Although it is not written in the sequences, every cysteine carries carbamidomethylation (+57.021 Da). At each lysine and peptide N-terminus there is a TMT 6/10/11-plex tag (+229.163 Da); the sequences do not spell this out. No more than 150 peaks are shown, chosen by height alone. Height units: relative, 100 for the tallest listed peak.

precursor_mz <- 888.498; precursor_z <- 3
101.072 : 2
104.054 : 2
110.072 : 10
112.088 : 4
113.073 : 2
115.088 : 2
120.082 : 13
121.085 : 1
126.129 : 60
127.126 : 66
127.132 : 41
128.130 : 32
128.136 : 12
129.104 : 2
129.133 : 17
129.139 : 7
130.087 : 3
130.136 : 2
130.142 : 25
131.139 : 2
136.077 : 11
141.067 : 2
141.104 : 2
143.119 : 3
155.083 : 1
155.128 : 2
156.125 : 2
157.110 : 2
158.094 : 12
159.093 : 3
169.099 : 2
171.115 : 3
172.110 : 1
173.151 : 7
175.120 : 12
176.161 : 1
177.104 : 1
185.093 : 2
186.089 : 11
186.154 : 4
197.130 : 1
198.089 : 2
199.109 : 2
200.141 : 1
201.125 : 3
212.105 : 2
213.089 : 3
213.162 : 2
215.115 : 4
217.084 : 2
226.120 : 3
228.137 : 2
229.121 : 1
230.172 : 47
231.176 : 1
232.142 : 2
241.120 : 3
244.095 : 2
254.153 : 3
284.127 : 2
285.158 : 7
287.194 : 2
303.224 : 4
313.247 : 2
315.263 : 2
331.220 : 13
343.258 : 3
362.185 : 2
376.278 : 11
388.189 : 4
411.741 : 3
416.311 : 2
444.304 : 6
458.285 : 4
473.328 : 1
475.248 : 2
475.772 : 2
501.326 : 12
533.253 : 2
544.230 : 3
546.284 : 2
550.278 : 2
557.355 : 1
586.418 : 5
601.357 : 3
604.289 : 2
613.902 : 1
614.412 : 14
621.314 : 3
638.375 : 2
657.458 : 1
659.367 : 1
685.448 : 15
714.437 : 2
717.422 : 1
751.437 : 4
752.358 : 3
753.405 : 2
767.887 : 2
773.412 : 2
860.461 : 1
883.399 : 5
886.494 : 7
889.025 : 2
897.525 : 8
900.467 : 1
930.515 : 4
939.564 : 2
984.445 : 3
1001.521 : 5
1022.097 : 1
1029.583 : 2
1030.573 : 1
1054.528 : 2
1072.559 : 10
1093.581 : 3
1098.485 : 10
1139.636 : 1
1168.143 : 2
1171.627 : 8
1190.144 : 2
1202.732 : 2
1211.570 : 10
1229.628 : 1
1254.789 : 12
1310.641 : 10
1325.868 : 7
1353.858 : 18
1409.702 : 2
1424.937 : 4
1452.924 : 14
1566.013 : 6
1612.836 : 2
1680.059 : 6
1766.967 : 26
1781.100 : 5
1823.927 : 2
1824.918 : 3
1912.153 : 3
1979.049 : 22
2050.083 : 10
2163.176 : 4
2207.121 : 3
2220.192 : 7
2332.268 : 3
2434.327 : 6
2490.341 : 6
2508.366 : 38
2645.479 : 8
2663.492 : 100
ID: TLGLAPDKVVLNTMMAGGGFGR, probability 0.99
Chemical formula: C112[13C]8H201N29[15N]2O32S2; Backbone bonds with an ion: 17 of 21; Protein's organism: Cupriavidus necator
Fragment annotation:
- 2663.492: p
- 127.126: tag reporter
- 126.129: tag reporter
- 230.172: whole tag
- 127.132: tag reporter
- 128.130: tag reporter
- 1766.967: y15
- 130.142: tag reporter
- 1979.049: y17
- 1353.858: b9
- 129.133: tag reporter
- 685.448: b5
- 614.412: b4
- 1452.924: b10
- 120.082: imm. F
- 331.220: b1
- 158.094: y1-NH3
- 501.326: b3
- 128.136: tag reporter
- 175.120: y1
- 1254.789: b8
- 186.089: internal AGG
- 2050.083: y18
- 1211.570: y12
- 1098.485: y11
- 1310.641: y13
- 897.525: b7
- 129.139: tag reporter
- 2220.192: y20
- 1325.868: a9
- 1566.013: b11
- 444.304: b2
- 1680.059: b12
- 586.418: a4
- 1781.100: b13
- 883.399: y9
- 303.224: a1
- 1424.937: a10
- 112.088: imm. R-NH3
- 215.115: y2-NH3
- 2163.176: y19
- 143.119: internal LG-CO
- 984.445: y10
- 1912.153: b14
- 752.358: y8
- 213.089: internal PD
- 621.314: y7
- 171.115: internal LG
- 550.278: y6
- 104.054: imm. M
- 228.137: internal LN
- 130.136: tag reporter
- 157.110: y1-H2O
- 284.127: internal APD
- 1409.702: y14
- 232.142: y2
- 362.185: y3-NH3
- 604.289: y7-NH3
- 131.139: tag reporter
- 416.311: a2
- 533.253: y6-NH3
- 185.093: internal PD-CO
- 141.104: internal AP-CO
- 213.162: internal VL
- 169.099: internal AP
- 473.328: a3
- 231.176: whole tag 13C
- 1022.097: b15++
- 657.458: a5
- 200.141: internal LN-CO
- 121.085: imm. F 13C

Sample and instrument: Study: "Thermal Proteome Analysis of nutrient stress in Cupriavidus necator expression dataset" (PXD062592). This sample is of Cupriavidus necator H16 origin. Recorded for this sample: strain: H16; material: cells. Proteolytic enzyme: trypsin. Measured on Q Exactive. Note that fragments of known charge are reported as if singly charged.